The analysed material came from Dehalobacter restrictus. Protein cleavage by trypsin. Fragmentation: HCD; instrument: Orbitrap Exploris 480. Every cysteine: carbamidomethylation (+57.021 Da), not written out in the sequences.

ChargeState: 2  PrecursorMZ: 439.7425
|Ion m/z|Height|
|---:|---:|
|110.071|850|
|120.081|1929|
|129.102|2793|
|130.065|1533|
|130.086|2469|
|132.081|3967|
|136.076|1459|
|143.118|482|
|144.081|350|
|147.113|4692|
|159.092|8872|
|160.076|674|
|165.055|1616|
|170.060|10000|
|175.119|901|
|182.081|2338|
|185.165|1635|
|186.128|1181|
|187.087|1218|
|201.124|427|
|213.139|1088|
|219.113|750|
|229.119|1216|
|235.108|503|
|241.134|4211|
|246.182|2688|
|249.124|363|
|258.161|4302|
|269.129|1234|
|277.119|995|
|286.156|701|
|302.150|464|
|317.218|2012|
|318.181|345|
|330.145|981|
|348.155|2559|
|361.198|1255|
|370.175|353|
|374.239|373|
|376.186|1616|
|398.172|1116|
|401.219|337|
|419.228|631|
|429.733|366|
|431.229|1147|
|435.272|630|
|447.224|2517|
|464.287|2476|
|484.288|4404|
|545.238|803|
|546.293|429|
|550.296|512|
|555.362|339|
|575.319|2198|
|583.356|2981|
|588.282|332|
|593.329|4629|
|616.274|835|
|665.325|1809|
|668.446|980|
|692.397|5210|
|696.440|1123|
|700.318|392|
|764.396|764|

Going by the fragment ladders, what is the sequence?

Given a precursor m/z of 439.7425 and a charge of 2+, the neutral mass equals 877.470 Da.

y-ion series, C-terminus onward, starting at 19.018 (water plus a proton):
y1 147.113: +128.095 = K
y2 246.182: +99.069 = V
y3 317.218: +71.036 = A
y4 464.287: +147.069 = F
y5 593.329: +129.042 = E
y6 692.397: +99.068 = V
Delta (MH+ - last y): 186.08 = W

The match is the peptide WVEFAVK. Its calculated mass is 877.470 Da.

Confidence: 99%
Ions assigned:
* 120.081 = F immonium
* 129.102 = y1-H2O
* 130.086 = y1-NH3
* 147.113 = y1
* 159.092 = W immonium
* 246.182 = y2
* 258.161 = a2
* 286.156 = b2
* 317.218 = y3
* 318.181 = int FAV
* 330.145 = int EFA-H2O
* 348.155 = int EFA
* 376.186 = int VEF
* 431.229 = prec-NH3++
* 447.224 = int VEFA
* 464.287 = y4
* 575.319 = y5-H2O
* 593.329 = y5
* 692.397 = y6